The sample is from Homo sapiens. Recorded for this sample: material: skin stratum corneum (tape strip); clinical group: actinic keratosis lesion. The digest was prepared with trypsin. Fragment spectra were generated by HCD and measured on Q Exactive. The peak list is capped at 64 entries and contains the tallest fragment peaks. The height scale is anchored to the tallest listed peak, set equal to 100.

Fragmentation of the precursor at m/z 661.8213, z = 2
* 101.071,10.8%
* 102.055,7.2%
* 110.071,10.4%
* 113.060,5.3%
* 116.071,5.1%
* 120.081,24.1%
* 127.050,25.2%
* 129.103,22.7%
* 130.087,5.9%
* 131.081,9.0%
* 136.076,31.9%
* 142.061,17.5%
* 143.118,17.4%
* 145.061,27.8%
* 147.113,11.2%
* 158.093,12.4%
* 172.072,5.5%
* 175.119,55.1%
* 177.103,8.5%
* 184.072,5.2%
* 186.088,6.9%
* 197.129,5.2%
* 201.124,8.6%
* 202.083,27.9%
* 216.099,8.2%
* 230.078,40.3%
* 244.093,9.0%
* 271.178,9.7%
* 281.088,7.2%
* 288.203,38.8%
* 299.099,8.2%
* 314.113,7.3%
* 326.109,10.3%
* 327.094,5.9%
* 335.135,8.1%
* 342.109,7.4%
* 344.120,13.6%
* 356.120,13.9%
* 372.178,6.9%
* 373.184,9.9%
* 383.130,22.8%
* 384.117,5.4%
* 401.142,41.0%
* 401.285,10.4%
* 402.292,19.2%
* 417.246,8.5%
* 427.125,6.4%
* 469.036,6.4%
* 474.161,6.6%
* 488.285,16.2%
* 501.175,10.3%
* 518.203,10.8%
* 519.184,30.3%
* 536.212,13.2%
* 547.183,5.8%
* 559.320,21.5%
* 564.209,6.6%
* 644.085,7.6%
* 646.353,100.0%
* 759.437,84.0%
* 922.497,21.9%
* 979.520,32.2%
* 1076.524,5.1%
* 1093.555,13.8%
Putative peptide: [Carbamidomethyl]-DGNGYISAAELR
Confidence in the match: medium
Assigned peaks: 646.353 is y6+, 759.437 is y7+, 175.119 is y1+, 401.142 is b4+, 230.078 is b2+, 288.203 is y2+, 979.520 is y9+, 136.076 is imm Y, 202.083 is a2+, 145.061 is a1+, 383.130 is b4-H2O+, 922.497 is y8+, 559.320 is y5+, 488.285 is y4+, 1093.555 is y10+, 344.120 is b3+, 536.212 is a5+, 158.093 is y1-NH3+, 326.109 is b3-H2O+, 271.178 is y2-NH3+, 201.124 is int. IS, 417.246 is y3+, 335.135 is int. NGY, 102.055 is imm E, 564.209 is b5+, 327.094 is b3-NH3+, 547.183 is b5-NH3+, 172.072 is int. GN, 384.117 is b4-NH3+